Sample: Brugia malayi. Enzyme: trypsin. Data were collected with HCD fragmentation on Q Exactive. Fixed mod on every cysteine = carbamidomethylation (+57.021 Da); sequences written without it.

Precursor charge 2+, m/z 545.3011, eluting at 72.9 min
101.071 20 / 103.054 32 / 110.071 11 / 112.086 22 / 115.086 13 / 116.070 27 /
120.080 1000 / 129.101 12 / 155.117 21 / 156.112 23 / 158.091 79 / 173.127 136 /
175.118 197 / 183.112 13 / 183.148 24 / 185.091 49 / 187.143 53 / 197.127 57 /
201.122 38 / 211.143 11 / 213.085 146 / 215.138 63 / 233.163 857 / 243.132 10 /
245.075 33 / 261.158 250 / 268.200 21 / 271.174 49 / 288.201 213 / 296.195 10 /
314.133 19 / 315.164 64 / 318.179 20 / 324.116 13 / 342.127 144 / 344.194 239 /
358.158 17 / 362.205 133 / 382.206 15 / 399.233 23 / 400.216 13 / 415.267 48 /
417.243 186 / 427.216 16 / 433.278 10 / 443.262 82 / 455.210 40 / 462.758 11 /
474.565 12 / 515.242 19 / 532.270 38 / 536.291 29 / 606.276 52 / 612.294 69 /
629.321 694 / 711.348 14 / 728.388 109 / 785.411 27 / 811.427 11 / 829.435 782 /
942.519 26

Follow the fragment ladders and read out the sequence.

Precursor neutral mass is 1088.588 Da (m/z 545.3011, charge state 2+).

Reading from the C-terminal end, the y series starts at water plus a proton (19.018):
y1 175.118: +156.100 = R
y2 288.201: +113.083 = L/I
y3 417.243: +129.042 = E
y4 532.270: +115.027 = D
y5 629.321: +97.051 = P
y6 728.388: +99.067 = V
y7 829.435: +101.047 = T
y8 942.519: +113.084 = L/I
Beyond the last y ion, up to the whole peptide (MH+): 147.08 = F

We read the b series from the N-terminus, starting from a proton (1.007):
b2 261.158: +260.151 = a gap that fits F + L/I (order open)
b3 362.205: +101.047 = T

We match the spectrum to FITVPDELR, calculated mass 1088.587 Da. The mass differences alone cannot distinguish L from I.

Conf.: near certain, 99%
Marked peaks: 120.080 -> imm(F) | 233.163 -> a2+ | 829.435 -> y7+ | 629.321 -> y5+ | 261.158 -> b2+ | 344.194 -> b3-H2O+ | 288.201 -> y2+ | 175.118 -> y1+ | 417.243 -> y3+ | 213.085 -> internal PD | 342.127 -> internal PDE | 173.127 -> internal TV-CO | 362.205 -> b3+ | 728.388 -> y6+ | 443.262 -> b4-H2O+ | 158.091 -> y1-NH3+ | 612.294 -> y5-NH3+ | 315.164 -> y5++ | 215.138 -> internal IT | 197.127 -> internal VP | 187.143 -> internal IT-CO | 185.091 -> internal PD-CO | 271.174 -> y2-NH3+ | 455.210 -> internal PDEL | 532.270 -> y4+ | 201.122 -> internal TV | 245.075 -> internal DE | 536.291 -> prec-H2O++ | 942.519 -> y8+ | 399.233 -> y3-H2O+ | 112.086 -> imm(R-NH3) | 515.242 -> y4-NH3+ | 358.158 -> internal DEL | 400.216 -> y3-NH3+ | 183.112 -> internal TV-H2O | 324.116 -> internal PDE-H2O | 462.758 -> y8-H2O++ | 811.427 -> y7-H2O+ | 243.132 -> internal EL